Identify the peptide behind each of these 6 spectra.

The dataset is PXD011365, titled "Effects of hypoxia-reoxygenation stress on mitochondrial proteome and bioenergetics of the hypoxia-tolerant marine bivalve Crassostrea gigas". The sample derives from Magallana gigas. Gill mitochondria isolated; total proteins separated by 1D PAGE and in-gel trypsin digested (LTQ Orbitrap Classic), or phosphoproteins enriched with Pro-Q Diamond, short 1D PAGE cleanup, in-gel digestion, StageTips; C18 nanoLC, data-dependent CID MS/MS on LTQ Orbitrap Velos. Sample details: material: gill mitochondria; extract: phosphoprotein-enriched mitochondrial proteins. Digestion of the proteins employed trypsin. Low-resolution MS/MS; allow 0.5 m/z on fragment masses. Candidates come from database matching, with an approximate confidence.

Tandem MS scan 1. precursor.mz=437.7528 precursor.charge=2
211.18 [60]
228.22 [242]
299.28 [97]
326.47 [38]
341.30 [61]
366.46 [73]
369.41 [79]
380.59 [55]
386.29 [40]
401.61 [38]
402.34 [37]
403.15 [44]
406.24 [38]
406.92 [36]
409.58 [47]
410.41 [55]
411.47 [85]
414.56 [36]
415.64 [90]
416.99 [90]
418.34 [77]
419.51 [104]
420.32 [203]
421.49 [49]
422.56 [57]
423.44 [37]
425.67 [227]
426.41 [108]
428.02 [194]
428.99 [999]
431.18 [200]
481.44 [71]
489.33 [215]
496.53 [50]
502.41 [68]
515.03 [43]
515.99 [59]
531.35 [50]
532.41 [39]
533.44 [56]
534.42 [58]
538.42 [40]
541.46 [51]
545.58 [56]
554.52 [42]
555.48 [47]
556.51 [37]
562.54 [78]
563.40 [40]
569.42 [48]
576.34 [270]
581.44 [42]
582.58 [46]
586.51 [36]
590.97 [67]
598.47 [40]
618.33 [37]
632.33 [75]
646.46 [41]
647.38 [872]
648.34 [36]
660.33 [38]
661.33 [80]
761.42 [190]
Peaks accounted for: y5 = 489.33 | y6 +S = 576.34 | y7 +A = 647.38 | y8 +N = 761.42 | b2 +IN = 228.22 | b3 +A = 299.28 | b4 +S = 386.29 | b2-NH3 = 211.18 | prec-H2O(2+) = 428.99 | y7 isotope = 648.34
ID: INASGTALK, probability 0.95
Modifications: none; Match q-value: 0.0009; Precursor neutral mass: 873.491 Da

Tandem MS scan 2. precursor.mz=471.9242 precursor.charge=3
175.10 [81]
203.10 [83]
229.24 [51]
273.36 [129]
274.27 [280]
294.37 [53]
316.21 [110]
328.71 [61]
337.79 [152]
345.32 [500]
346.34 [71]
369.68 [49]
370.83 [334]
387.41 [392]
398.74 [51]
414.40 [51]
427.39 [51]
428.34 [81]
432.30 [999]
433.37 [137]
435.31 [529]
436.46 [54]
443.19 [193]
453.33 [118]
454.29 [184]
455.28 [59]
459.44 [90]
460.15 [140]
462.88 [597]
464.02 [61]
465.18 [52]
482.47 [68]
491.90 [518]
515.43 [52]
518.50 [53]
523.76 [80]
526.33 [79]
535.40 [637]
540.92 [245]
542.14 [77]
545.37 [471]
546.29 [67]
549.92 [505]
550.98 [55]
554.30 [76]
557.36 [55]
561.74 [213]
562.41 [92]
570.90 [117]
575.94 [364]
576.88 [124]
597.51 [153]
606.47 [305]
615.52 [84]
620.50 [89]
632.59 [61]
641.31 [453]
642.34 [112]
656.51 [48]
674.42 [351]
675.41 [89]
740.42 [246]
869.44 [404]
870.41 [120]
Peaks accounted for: y2 +VR = 274.27 | y3 +A = 345.32 | y4 +S = 432.30 | y5 +L = 545.37 | y5(2+) = 273.36 | y6 +E = 674.42 | y6(2+) = 337.79 | y7(2+) +V = 387.41 | y10(2+) +PEV = 549.92 | y11(2+) +L = 606.47 | b2 +SD = 203.10 | b3 +L = 316.21 | b6 +PEV = 641.31 | b7 +V = 740.42 | b7(2+) = 370.83 | b8 +E = 869.44 | b8(2+) = 435.31 | b9(2+) +L = 491.90 | b10(2+) +S = 535.40 | b11(2+) +A = 570.90 | b12(2+) +V = 620.50 | y6-H2O(2+) = 328.71 | y10-H2O(2+) = 540.92 | y11-H2O(2+) = 597.51 | b10-H2O(2+) = 526.33 | y1 or a2 = 175.10 | y4 isotope = 433.37 | y5 isotope = 546.29 | b6 isotope = 642.34 | y6 isotope = 675.41 | b8 isotope = 870.41
ID: SDLPEVVELSAVR, probability 0.99
Modifications: none; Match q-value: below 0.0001; Precursor neutral mass: 1412.751 Da

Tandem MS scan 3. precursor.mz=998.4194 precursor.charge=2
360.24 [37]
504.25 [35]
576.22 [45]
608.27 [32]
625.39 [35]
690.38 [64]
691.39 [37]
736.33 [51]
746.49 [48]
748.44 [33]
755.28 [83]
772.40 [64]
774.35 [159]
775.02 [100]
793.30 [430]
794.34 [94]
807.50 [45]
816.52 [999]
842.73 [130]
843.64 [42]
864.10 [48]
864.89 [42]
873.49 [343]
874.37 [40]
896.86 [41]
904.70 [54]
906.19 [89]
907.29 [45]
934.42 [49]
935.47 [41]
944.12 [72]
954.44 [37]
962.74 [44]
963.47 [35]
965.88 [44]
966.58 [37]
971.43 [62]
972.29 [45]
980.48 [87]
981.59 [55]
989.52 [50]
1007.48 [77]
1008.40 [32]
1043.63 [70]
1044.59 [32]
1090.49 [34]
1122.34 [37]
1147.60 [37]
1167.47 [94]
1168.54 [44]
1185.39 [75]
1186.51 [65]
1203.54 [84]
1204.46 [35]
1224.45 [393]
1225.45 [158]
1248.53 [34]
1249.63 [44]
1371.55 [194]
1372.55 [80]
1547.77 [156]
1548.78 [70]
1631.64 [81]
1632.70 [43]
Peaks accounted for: y3 +ANR = 360.24 | y5 +TD = 576.22 | y6 +C[Carbamidomethyl] = 736.33 | y7 +G = 793.30 | y8 +I = 906.19 | y9 +T = 1007.48 | y9(2+) = 504.25 | y10 +C[Carbamidomethyl] = 1167.47 | y11 +G = 1224.45 | y12 +F = 1371.55 | y14 +PY = 1631.64 | y14(2+) = 816.52 | y15(2+) +N = 873.49 | b5 = 625.39 | b6 +F = 772.40 | b9 +GC[Carbamidomethyl]T = 1090.49 | b10 +I = 1203.54 | b5-NH3 = 608.27 | b6-NH3 = 755.28 | b8-H2O = 971.43 | b10-H2O = 1185.39 | y7 isotope = 794.34 | y8 isotope = 907.29 | y9 isotope = 1008.40 | y10 isotope = 1168.54 | b10 isotope = 1204.46 | y11 isotope = 1225.45 | y12 isotope = 1372.55 | y14 isotope = 1632.70
ID: SYNPYFGC[Carbamidomethyl]TIGC[Carbamidomethyl]TDANR, probability 0.99
Modifications: carbamidomethylation on C8 and carbamidomethylation on C12; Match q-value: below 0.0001; Precursor neutral mass: 1994.824 Da

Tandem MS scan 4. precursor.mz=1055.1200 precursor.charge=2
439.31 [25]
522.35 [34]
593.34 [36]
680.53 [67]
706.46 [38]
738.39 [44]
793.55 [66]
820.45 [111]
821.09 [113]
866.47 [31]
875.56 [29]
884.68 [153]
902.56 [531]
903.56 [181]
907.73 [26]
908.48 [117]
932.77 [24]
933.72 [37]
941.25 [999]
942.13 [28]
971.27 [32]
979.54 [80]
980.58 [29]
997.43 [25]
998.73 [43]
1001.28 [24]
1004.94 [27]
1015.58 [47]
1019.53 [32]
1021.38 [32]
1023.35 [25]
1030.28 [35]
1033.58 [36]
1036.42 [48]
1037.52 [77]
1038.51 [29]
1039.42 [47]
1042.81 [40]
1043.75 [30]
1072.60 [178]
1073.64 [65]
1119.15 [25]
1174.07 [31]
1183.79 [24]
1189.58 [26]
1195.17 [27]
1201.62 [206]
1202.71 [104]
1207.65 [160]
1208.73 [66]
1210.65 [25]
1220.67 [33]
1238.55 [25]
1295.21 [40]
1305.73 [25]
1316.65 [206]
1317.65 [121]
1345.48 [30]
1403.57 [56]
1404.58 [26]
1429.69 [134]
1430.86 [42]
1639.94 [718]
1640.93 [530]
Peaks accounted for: y4 = 522.35 | y5 +A = 593.34 | y6 +L = 706.46 | y8 +PV = 902.56 | y9 +I = 1015.58 | y10 +G = 1072.60 | y11 +E = 1201.62 | y12 +D = 1316.65 | y13 +L = 1429.69 | y15 +PI = 1639.94 | y15(2+) = 820.45 | y16(2+) +K = 884.68 | y17(2+) +L = 941.25 | b6 = 680.53 | b7 +L = 793.55 | b8 +D = 908.48 | b9 +E = 1037.52 | b11 +GI = 1207.65 | b9-H2O = 1019.53 | b11-H2O = 1189.58 | y8 isotope = 903.56 | b9 isotope = 1038.51 | y10 isotope = 1073.64 | y11 isotope = 1202.71 | b11 isotope = 1208.73 | y12 isotope = 1317.65 | y13 isotope = 1430.86 | y15 isotope = 1640.93
ID: IDLKPILDEGIPVLASFLR, probability 0.99
Modifications: none; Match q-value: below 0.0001; Precursor neutral mass: 2108.225 Da

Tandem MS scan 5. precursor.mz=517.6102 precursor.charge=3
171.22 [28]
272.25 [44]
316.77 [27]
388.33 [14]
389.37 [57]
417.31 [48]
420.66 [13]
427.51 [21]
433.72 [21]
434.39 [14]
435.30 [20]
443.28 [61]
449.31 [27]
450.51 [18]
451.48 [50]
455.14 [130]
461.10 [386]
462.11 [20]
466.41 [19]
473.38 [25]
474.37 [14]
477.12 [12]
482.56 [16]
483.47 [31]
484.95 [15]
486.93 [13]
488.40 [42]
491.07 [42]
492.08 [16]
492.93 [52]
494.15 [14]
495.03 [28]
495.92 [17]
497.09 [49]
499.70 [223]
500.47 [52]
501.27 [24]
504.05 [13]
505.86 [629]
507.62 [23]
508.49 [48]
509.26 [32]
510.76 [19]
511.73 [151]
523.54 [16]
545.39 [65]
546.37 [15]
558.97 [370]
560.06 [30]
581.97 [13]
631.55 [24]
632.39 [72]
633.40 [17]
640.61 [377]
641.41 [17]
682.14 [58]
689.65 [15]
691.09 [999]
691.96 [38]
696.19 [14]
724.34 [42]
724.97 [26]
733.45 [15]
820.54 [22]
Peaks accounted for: y3 +NQK = 389.37 | y4 +V = 488.40 | y5 +G = 545.39 | y6 +S = 632.39 | y6(2+) = 316.77 | y11(2+) = 558.97 | y12(2+) +Y = 640.61 | y13(2+) +T = 691.09 | y13(3+) = 461.10 | b2 +GI = 171.22 | b3 +T = 272.25 | y13-H2O(3+) = 455.14 | b4-H2O = 417.31 | prec-H2O(3+) = 511.73 | y5 isotope = 546.37 | y6 isotope = 633.40
ID: GITYGKPTTSGVNQK, probability 0.99
Modifications: none; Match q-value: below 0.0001; Precursor neutral mass: 1549.809 Da

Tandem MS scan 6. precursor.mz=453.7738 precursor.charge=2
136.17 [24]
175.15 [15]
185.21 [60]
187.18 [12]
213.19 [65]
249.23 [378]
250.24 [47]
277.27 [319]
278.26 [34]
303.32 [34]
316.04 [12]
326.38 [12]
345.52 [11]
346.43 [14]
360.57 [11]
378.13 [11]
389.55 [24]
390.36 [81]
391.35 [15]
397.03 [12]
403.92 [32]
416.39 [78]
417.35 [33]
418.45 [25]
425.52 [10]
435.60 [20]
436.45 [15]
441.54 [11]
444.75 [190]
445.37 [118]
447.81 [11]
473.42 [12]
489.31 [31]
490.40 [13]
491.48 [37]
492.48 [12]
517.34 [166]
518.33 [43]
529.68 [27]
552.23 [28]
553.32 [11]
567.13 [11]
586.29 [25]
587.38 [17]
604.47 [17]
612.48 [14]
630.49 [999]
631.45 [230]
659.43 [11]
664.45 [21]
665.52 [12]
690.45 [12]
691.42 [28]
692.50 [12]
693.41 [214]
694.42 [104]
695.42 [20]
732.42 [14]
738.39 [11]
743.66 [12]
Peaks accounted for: y2 +QR = 303.32 | y3 +I = 416.39 | y4 +T = 517.34 | y5 +L = 630.49 | b2 +YI = 277.27 | b3 +L = 390.36 | b4 +T = 491.48 | a2 = 249.23 | prec-H2O(2+) = 444.75 | b3 isotope = 391.35 | b4 isotope = 492.48 | y4 isotope = 518.33 | y5 isotope = 631.45
ID: YILTIQR, probability 0.99
Modifications: none; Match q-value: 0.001; Precursor neutral mass: 905.533 Da